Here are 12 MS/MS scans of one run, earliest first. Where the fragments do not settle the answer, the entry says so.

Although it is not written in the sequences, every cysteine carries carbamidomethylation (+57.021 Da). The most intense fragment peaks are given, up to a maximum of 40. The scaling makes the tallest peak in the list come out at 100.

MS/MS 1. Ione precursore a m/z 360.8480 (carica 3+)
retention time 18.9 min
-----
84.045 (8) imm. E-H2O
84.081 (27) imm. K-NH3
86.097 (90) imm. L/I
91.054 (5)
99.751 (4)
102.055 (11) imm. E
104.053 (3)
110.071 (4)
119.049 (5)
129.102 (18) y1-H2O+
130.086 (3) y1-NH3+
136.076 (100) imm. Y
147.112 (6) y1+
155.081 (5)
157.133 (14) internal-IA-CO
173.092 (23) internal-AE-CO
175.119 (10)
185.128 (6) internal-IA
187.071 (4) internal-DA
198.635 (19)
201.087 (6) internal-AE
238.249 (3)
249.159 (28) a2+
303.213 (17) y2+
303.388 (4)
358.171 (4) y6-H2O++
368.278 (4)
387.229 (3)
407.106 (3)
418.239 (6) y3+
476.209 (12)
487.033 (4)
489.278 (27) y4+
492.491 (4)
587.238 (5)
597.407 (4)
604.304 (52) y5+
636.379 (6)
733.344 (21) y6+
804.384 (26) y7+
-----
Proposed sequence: YIAEDADRK
Confidence: very high, 99%

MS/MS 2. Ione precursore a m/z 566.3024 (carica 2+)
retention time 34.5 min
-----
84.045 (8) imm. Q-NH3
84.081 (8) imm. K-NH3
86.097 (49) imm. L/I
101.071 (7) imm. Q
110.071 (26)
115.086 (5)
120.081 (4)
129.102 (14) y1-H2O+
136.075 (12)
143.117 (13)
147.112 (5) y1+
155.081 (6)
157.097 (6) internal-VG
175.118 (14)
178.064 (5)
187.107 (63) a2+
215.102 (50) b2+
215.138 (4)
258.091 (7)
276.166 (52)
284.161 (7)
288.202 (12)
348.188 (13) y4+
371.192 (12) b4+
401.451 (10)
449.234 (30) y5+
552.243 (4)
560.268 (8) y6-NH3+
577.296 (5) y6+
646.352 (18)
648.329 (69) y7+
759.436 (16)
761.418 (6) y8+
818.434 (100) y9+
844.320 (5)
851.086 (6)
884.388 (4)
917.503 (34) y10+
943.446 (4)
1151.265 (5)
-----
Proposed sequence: DVVGIAQTGSGK
Confidence: very high, 99%

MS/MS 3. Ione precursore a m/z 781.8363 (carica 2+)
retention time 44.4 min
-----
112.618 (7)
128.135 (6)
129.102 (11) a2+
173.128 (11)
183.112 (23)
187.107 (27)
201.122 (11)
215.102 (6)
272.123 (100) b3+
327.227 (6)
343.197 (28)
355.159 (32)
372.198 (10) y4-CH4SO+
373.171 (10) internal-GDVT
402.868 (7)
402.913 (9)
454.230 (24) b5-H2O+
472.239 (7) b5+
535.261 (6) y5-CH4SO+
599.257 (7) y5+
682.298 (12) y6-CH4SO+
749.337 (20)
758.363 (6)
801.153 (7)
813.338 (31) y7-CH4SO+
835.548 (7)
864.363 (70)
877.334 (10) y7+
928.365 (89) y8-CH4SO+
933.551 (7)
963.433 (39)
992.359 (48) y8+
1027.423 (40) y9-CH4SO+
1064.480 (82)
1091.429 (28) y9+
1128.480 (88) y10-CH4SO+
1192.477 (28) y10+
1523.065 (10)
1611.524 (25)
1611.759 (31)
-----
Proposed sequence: VGDVTVDMM[Oxidation]YGGM[Oxidation]R
Confidence: low, 50%
Other candidates: VGDVTVDM[Oxidation]MYGGM[Oxidation]R, very low, 35%; another sequence or form, very low, 15%
Localization is not certain.

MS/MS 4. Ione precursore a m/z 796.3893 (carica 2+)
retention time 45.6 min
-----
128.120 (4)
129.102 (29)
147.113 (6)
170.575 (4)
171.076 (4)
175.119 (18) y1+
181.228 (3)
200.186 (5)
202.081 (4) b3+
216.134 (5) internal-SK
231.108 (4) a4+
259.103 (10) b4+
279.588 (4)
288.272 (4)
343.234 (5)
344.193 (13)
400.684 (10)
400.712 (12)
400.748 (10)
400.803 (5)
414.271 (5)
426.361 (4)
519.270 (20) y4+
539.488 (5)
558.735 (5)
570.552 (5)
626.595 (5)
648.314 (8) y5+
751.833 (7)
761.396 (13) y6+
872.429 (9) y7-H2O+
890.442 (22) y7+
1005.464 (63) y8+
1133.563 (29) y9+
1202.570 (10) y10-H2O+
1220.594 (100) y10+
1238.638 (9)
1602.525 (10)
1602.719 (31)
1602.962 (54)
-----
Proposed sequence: SGGGLSKDEIENMVR
Confidence: very high, 99%

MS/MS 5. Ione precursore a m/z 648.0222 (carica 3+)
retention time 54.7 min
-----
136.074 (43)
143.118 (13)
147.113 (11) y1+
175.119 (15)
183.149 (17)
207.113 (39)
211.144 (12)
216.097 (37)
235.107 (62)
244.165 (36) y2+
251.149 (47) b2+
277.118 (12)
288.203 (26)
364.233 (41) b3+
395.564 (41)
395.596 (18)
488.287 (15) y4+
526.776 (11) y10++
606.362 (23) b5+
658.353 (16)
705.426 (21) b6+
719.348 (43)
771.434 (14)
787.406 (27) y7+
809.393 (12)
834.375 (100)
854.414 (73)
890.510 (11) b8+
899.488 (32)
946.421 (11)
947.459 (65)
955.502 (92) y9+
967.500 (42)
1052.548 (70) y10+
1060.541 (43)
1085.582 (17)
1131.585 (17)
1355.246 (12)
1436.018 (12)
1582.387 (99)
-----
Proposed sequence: LHIIEVGQPPAGNQPFPK
Confidence: very high, 99%

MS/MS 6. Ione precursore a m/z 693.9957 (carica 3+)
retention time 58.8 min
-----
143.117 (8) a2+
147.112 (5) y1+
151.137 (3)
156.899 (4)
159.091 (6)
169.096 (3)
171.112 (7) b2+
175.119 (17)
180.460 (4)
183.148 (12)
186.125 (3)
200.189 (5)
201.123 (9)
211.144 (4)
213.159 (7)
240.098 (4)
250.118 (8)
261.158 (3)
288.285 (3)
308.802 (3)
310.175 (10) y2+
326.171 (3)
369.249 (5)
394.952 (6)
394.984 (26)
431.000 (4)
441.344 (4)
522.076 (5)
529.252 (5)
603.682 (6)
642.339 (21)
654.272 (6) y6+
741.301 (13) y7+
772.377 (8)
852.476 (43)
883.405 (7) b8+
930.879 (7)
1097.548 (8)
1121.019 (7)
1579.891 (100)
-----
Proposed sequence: GIDFHANQPLFVSGGDDYK
Confidence: high, 90%

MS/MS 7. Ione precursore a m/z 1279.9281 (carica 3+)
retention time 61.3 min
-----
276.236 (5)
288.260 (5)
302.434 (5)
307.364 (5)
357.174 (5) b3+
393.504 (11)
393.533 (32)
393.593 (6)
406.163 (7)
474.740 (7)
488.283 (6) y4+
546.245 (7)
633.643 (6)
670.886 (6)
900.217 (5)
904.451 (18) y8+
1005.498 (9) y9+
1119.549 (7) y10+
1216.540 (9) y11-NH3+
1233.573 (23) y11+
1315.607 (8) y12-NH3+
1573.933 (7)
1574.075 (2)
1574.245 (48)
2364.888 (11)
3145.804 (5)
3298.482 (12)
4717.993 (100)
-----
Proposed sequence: LQDYSENVLIAADNLNSNNNDTSVNNTSNTNNNLK
Confidence: low, 60%
Other candidates: another sequence or form, low, 40%

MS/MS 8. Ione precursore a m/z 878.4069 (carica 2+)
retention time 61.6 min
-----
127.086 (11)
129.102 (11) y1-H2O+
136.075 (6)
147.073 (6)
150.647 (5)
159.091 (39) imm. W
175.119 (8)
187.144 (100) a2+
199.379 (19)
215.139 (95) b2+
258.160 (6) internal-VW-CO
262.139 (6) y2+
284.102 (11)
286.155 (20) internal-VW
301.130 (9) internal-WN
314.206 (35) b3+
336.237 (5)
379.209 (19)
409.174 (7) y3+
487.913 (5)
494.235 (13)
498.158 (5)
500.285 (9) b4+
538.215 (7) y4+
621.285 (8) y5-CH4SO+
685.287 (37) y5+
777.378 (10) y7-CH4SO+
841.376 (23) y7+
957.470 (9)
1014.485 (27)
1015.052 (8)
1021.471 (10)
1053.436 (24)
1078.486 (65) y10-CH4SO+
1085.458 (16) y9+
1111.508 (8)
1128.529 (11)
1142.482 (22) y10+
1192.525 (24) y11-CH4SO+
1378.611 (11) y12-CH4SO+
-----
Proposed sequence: TIVWNGPM[Oxidation]GVFEM[Oxidation]DK
Confidence: very high, 99%

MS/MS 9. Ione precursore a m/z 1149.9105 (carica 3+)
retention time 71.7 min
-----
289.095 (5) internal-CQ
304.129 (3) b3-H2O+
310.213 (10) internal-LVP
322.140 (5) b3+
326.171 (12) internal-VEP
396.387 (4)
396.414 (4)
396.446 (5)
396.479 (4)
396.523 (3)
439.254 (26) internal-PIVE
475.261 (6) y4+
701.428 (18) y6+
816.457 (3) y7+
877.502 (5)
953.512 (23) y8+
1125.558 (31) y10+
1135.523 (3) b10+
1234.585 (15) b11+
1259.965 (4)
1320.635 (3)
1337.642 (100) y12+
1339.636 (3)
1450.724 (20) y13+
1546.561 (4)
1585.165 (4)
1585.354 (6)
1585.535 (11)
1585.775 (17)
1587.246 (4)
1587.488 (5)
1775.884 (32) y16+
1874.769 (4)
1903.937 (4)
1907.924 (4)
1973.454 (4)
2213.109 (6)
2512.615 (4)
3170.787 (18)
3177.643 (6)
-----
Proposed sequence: YASICQQNGLVPIVEPEVLPDGDHDLLTAQR
Confidence: high, 90%

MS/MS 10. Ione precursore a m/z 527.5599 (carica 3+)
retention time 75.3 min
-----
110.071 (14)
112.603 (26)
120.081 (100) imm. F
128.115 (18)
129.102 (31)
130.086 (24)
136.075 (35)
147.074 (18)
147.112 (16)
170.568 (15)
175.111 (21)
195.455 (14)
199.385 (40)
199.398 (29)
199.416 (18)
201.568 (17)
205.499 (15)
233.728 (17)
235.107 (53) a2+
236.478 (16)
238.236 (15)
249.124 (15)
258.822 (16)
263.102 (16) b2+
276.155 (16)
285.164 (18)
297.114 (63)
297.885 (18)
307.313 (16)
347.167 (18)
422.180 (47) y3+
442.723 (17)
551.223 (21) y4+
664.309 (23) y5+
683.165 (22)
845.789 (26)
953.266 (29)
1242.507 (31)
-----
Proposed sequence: DFTFDGFSLESCR
Confidence: high, 90%

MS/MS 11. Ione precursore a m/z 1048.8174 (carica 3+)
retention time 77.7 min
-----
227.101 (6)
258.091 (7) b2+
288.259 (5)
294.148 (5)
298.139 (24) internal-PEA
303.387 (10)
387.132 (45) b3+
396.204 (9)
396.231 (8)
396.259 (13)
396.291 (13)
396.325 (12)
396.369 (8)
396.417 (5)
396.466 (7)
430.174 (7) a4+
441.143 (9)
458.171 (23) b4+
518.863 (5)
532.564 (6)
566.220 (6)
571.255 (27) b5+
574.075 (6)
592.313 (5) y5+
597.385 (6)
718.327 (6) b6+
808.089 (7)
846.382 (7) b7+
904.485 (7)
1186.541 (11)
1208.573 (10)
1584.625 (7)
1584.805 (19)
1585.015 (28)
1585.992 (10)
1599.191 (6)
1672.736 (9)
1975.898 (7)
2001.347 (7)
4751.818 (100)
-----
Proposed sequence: CPEALFQPSFLGM[Oxidation]ESAGVHETTFNSIMK
Confidence: low, 45%
Other candidates: CPEALFQPSFLGMESAGVHETTFNSIM[Oxidation]K, low, 45%
Localization is not certain.

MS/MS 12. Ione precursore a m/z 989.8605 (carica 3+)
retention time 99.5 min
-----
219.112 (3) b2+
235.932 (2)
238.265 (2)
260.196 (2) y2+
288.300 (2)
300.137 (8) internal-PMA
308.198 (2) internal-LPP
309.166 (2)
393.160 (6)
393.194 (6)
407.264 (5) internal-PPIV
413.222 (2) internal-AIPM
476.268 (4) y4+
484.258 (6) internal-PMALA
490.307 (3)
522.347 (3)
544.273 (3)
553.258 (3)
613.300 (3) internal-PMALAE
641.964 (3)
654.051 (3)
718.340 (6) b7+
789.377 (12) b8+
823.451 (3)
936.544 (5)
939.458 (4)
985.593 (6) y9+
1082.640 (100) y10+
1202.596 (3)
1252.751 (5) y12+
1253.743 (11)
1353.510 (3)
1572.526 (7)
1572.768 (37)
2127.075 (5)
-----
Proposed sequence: AFADALEAIPMALAENSGLPPIVTVSELK
Confidence: high, 90%

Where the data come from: The sample material stems from Schistosoma mansoni. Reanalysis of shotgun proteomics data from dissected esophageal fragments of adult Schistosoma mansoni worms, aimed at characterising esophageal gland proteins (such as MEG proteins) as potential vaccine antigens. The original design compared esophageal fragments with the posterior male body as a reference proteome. Conditions of this sample: material: esophageal fragment of adult worm; time: adult, 45 days after mouse infection. Proteins were proteolysed with trypsin. Analysis was carried out on Q Exactive HF.